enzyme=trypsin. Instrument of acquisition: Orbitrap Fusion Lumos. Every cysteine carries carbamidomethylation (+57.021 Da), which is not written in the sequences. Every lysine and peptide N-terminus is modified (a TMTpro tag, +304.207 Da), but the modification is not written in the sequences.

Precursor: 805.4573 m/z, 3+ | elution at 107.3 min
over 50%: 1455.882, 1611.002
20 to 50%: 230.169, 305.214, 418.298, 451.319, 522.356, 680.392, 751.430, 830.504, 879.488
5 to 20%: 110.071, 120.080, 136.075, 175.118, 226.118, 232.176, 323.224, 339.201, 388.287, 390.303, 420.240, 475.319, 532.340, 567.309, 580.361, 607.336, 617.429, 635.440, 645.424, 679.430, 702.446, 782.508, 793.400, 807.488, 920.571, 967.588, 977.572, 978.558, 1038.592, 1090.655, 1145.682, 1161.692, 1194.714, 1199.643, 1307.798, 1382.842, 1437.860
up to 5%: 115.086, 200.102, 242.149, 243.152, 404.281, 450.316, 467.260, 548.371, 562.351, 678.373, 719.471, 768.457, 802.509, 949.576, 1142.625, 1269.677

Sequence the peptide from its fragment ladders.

The precursor at m/z 805.4573 with charge 3+ has a neutral mass of 2413.350 Da.

We read the y series from the C-terminus, starting from water plus a proton (19.018):
y1 451.319: +432.301 = K(+304.21)
y2 580.361: +129.042 = E
y3 679.430: +99.069 = V
y4 807.488: +128.058 = Q
y5 920.571: +113.083 = L/I
y7 1145.682: +225.111 = maybe P + Q; order not shown
From the end of the y ladder to the whole peptide (MH+): 1268.68 = an unresolved gap

b series from the N-terminal end, starting value H+ (1.007):
b1 420.240: +419.233 = D with the terminal +304.21
b2 567.309: +147.069 = F
b3 680.392: +113.083 = L/I
b4 751.430: +71.038 = A
b5 879.488: +128.058 = Q
b6 978.558: +99.070 = V
b? 1269.677: +291.119 = maybe Q + Y; order not shown

These singly charged ions give only part of the sequence: DFLAQV[291.119][225.111]LQVEK. L is written for L/I.

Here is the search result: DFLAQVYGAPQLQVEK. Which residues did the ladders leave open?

291.119: YGA, 291.122 by calculation
225.111: PQ, 225.111 by calculation
Its calculated mass is 2413.350 Da, and the precursor gives 2413.350.

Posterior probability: 99%
Ions assigned: 451.319 (y1); 879.488 (b5); 751.430 (b4); 305.214 (cleaved tag); 680.392 (b3); 978.558 (b6); 226.118 (internal GAP); 580.361 (y2); 567.309 (b2); 679.430 (y3); 136.075 (immonium Y); 120.080 (immonium F); 420.240 (b1); 339.201 (internal PQL); 1145.682 (y7); 920.571 (y5); 807.488 (y4); 562.351 (y2-18); 467.260 (internal PQLQ); 1269.677 (b9)